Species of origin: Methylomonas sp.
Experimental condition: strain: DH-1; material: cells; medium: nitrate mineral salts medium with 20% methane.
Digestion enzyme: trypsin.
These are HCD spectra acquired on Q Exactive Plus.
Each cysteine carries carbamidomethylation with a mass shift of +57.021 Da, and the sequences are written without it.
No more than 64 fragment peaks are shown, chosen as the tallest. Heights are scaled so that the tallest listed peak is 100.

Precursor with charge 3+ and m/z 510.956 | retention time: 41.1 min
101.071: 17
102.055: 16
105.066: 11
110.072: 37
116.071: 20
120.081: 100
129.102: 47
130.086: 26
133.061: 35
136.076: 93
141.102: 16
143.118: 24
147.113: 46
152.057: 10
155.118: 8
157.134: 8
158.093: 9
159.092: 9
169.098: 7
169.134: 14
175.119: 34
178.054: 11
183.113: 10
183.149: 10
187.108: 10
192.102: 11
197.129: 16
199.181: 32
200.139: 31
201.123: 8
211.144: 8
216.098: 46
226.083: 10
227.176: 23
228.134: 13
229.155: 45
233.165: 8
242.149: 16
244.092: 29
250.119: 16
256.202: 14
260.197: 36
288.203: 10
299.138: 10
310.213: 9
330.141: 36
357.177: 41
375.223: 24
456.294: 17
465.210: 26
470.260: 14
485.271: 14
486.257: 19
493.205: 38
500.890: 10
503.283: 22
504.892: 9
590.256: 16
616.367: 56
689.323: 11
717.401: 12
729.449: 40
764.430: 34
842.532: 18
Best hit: SQNYPVLLLQDLK (confidence 0.99)
Mods: none
Elemental formula: C70H115N17O21
Theoretical neutral mass: 1529.8453 Da
Intensity explained: 47%
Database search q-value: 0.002
From protein: Small ribosomal subunit protein uS3 (rpsC, A0A177N201)
Residues: 26-38
Observed mass: 1529.846 Da
Termini: one end was not made by the enzyme
Order taken from the database: S1-Q2
Fragment ions:
ion	m/z
imm Q	101.071
y1-H2O	129.102
y1-NH3	130.086
imm Y	136.076
y1	147.113
b2	216.098
y2	260.197
internal PVL	310.213
b3	330.141
internal LQD	357.177
y3	375.223
a4	465.210
internal LLQD	470.260
y4-H2O	485.271
y4-NH3	486.257
b4	493.205
y4	503.283
b5	590.256
y5	616.367
b6	689.323
y6	729.449
y7	842.532